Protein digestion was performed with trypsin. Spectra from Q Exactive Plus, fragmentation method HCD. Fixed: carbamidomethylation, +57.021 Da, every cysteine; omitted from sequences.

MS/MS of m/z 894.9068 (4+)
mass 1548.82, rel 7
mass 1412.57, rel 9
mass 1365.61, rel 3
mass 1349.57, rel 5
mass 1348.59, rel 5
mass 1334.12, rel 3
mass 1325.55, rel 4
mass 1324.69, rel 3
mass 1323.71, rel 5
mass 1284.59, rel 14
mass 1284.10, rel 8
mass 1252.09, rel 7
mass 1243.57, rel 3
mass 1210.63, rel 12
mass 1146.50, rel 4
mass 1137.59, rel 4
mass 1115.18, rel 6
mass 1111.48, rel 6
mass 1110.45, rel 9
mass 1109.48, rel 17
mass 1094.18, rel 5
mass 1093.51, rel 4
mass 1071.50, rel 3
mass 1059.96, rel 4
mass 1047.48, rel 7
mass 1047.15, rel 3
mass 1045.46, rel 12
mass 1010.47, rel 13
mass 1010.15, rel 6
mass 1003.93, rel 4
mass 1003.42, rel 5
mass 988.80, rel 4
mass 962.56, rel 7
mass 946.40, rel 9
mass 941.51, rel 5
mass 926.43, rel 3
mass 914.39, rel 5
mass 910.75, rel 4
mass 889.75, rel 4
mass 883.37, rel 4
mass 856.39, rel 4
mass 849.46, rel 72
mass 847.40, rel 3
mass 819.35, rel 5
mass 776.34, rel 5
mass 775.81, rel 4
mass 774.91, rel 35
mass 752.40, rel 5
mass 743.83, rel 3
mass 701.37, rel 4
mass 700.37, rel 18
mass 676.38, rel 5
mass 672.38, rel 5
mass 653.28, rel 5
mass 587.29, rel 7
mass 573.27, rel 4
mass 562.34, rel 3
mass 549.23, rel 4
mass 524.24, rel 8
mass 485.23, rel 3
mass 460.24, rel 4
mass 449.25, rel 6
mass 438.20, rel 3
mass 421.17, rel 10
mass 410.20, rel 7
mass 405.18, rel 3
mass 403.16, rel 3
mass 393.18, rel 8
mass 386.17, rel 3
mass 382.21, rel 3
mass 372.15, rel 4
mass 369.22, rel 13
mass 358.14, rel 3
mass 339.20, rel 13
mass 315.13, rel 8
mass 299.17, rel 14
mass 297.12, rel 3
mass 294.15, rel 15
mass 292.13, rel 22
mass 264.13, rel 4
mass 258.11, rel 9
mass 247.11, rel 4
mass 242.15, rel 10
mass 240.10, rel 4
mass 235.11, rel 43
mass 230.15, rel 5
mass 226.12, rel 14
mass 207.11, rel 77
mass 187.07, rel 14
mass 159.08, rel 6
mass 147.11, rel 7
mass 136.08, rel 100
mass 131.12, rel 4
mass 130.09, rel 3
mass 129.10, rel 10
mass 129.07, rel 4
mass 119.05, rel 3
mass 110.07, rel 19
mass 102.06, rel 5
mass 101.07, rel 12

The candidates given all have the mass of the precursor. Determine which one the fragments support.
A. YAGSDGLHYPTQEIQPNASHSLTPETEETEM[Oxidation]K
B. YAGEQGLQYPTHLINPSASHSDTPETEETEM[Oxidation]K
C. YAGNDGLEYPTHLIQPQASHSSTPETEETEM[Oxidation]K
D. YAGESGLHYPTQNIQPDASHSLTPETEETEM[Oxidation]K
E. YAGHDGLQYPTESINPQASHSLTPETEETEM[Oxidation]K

Answer: B, YAGEQGLQYPTHLINPSASHSDTPETEETEM[Oxidation]K. Ion matches (b and y): 8 for A, 20 for B, 8 for C, 9 for D and 8 for E.

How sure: secure, 99%
Peak labels: y1 147.11, y2 294.15, y4 524.24, y5 653.28, y7 883.37, y9 1109.48, y11 1325.55, y12 1412.57, y17++ 946.40, y18++ 1003.42, y19++ 1059.96, y23+++ 856.39, y24++ 1365.61, y24+++ 910.75, b2 235.11, b3 292.13, b4 421.17, b5 549.23, b8 847.40, b9 1010.47, y1-H2O 129.10, y1-NH3 130.09, y2-CH4SO 230.15, y3-H2O 405.18, y4-CH4SO 460.24, b4-H2O 403.16, a2 207.11, a3 264.13, a4 393.18, AG internal 129.07, SA internal 159.08, GE internal 187.07, EQ-H2O internal 240.10, EQ internal 258.11, GEQ-H2O internal 297.12, QGL internal 299.17, GEQ internal 315.13, GEQG internal 372.15, AGEQ internal 386.17, PTHL internal 449.25, PTHLI internal 562.34, PTHLIN internal 676.38, Q immonium 101.07, E immonium 102.06, H immonium 110.07, Y immonium 136.08
Further peaks fit a co-eluting peptide: LQPQITM[Oxidation]IPPSAQPPR (2+), giving b2 242.15, b3 339.20, y3 369.22, y7 752.40, y8 849.46, b8 941.51, y11 1210.63, y12 1323.71, y14 1548.82